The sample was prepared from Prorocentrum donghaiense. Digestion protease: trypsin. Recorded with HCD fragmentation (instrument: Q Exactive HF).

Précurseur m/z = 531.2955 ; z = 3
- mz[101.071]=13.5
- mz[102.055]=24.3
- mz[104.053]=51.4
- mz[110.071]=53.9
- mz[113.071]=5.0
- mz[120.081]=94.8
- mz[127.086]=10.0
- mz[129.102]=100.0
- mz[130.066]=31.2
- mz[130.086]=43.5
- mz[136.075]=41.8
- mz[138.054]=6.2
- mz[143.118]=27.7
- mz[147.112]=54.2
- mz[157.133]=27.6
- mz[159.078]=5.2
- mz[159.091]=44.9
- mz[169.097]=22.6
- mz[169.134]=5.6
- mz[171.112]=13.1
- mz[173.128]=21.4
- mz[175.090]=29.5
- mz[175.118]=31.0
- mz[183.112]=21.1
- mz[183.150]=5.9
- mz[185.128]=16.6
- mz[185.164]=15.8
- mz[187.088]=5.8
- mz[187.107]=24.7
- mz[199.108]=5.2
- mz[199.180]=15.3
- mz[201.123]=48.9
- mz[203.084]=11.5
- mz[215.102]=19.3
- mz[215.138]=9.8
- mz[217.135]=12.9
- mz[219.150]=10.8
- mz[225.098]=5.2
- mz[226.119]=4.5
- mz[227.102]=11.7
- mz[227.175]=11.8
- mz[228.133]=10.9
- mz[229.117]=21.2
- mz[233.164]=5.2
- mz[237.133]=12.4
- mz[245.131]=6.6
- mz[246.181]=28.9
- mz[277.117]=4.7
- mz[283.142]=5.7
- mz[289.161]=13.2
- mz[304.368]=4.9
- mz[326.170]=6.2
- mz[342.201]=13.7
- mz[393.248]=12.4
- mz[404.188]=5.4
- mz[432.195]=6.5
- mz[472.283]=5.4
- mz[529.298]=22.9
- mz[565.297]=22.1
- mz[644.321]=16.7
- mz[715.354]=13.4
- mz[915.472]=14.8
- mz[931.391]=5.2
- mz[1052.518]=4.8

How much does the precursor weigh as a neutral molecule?
It comes to 1590.865 Da, via (m/z − 1.00728) × 3.

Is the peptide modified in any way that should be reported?
Yes. Reportable: deamidation on N10.

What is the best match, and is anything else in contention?
  VDILVHSLAN(+0.98)GPEVK (near certain)

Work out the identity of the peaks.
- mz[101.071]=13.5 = none
- mz[102.055]=24.3 = imm(E)
- mz[104.053]=51.4 = none
- mz[110.071]=53.9 = imm(H)
- mz[113.071]=5.0 = none
- mz[120.081]=94.8 = none
- mz[127.086]=10.0 = none
- mz[129.102]=100.0 = y1-H2O
- mz[130.066]=31.2 = none
- mz[130.086]=43.5 = y1-NH3
- mz[136.075]=41.8 = none
- mz[138.054]=6.2 = none
- mz[143.118]=27.7 = none
- mz[147.112]=54.2 = y1
- mz[157.133]=27.6 = none
- mz[159.078]=5.2 = none
- mz[159.091]=44.9 = none
- mz[169.097]=22.6 = none
- mz[169.134]=5.6 = none
- mz[171.112]=13.1 = none
- mz[173.128]=21.4 = none
- mz[175.090]=29.5 = none
- mz[175.118]=31.0 = none
- mz[183.112]=21.1 = none
- mz[183.150]=5.9 = none
- mz[185.128]=16.6 = none
- mz[185.164]=15.8 = none
- mz[187.088]=5.8 = none
- mz[187.107]=24.7 = a2
- mz[199.108]=5.2 = none
- mz[199.180]=15.3 = none
- mz[201.123]=48.9 = none
- mz[203.084]=11.5 = none
- mz[215.102]=19.3 = b2
- mz[215.138]=9.8 = none
- mz[217.135]=12.9 = none
- mz[219.150]=10.8 = none
- mz[225.098]=5.2 = none
- mz[226.119]=4.5 = none
- mz[227.102]=11.7 = none
- mz[227.175]=11.8 = none
- mz[228.133]=10.9 = y4-NH3++
- mz[229.117]=21.2 = none
- mz[233.164]=5.2 = none
- mz[237.133]=12.4 = none
- mz[245.131]=6.6 = none
- mz[246.181]=28.9 = y2
- mz[277.117]=4.7 = none
- mz[283.142]=5.7 = none
- mz[289.161]=13.2 = none
- mz[304.368]=4.9 = none
- mz[326.170]=6.2 = internal-PEV
- mz[342.201]=13.7 = internal-DIL
- mz[393.248]=12.4 = none
- mz[404.188]=5.4 = none
- mz[432.195]=6.5 = none
- mz[472.283]=5.4 = y4
- mz[529.298]=22.9 = y5
- mz[565.297]=22.1 = none
- mz[644.321]=16.7 = y6
- mz[715.354]=13.4 = y7
- mz[915.472]=14.8 = y9
- mz[931.391]=5.2 = none
- mz[1052.518]=4.8 = y10

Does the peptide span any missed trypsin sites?
No site was missed.

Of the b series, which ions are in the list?
b2.

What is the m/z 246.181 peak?
m/z 246.181, ion y2, the last 2 residues (VK), charge 1+.

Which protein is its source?
Enoyl-[acyl-carrier-protein] reductase (NADH) (PCOR1329_LOCUS30084, A0ABN9SJG9, Prorocentrum cordatum), residues 130 to 144.